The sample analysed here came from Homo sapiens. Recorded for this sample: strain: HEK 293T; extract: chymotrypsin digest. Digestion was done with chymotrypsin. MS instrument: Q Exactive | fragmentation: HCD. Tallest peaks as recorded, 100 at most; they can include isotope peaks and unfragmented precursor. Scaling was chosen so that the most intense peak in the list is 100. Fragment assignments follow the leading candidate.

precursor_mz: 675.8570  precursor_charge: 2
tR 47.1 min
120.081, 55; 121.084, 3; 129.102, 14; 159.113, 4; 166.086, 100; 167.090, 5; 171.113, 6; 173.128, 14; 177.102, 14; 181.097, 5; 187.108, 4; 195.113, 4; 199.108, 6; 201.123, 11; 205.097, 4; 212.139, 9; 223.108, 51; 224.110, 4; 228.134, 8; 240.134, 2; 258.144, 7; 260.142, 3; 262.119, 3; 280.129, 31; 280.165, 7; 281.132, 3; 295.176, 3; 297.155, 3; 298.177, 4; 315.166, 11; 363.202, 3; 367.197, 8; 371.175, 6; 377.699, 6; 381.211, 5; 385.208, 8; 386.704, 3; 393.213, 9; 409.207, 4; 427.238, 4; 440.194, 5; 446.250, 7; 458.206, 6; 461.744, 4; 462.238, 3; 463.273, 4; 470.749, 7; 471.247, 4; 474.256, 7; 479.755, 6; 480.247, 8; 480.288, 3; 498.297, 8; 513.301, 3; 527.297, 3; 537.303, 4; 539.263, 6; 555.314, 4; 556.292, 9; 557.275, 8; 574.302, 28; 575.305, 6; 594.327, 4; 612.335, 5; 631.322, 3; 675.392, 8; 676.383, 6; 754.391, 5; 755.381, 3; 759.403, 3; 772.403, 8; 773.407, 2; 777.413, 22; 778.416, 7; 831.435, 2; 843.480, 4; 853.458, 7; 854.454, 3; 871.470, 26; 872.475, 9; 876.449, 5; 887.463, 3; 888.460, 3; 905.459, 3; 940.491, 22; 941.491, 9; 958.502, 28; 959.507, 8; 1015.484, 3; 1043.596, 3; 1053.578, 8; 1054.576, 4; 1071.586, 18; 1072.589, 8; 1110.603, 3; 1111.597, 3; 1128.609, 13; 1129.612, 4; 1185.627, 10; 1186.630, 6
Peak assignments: 120.081 (F immonium), 121.084 (F immonium iso1), 159.113 (internal SV-CO), 166.086 (y1+), 167.090 (y1+ iso1), 171.113 (internal LG), 173.128 (internal TV-CO), 181.097 (internal PT-H2O), 187.108 (internal SV), 199.108 (internal PT), 201.123 (internal TV), 205.097 (y2-H2O+), 223.108 (y2+), 224.110 (y2+ iso1), 228.134 (internal VQ), 240.134 (internal SLG-H2O), 258.144 (internal SLG), 260.142 (b2+), 262.119 (y3-H2O+), 280.129 (y3+), 280.165 (internal PTV-H2O), 281.132 (y3+ iso1), 297.155 (internal SVQ-H2O), 298.177 (internal PTV), 315.166 (internal SVQ), 377.699 (b7-H2O++), 385.208 (internal PTVS), 386.704 (b7++), 393.213 (y4+), 462.238 (y5-H2O+), 470.749 (b9-H2O++), 471.247 (b9-H2O++ iso1), 479.755 (b9++), 480.247 (y5+), 527.297 (b10-H2O++), 555.314 (internal PTVSLG), 556.292 (b5-H2O+), 557.275 (b5-NH3+), 574.302 (b5+), 575.305 (b5+ iso1), 754.391 (b7-H2O+), 755.381 (b7-NH3+), 759.403 (y8-H2O+), 772.403 (b7+), 773.407 (b7+ iso1), 777.413 (y8+), 778.416 (y8+ iso1), 843.480 (a8+), 853.458 (b8-H2O+), 854.454 (b8-H2O+ iso1), 871.470 (b8+), 872.475 (b8+ iso1), 887.463 (y9-H2O+), 888.460 (y9-H2O+ iso1), 940.491 (b9-H2O+), 941.491 (b9-H2O+ iso1), 958.502 (b9+), 959.507 (b9+ iso1), 1043.596 (a10+), 1053.578 (b10-H2O+), 1054.576 (b10-H2O+ iso1), 1071.586 (b10+), 1072.589 (b10+ iso1), 1110.603 (b11-H2O+), 1111.597 (b11-H2O+ iso1), 1128.609 (b11+), 1129.612 (b11+ iso1), 1185.627 (b12+), 1186.630 (b12+ iso1)
Rank 1: KMSVQPTVSLGGF
Probability: 0.99
Modified residues: none
Monoisotopic mass: 1349.7013 Da
Precursor error: -1.4 ppm
Intensity explained: 81%
Backbone bonds with an ion: 8 of 12
Protein's organism: Homo sapiens
Precursor neutral mass: 1349.699 Da
Order taken from the database: K1-M2, S3-Q5, P6-T7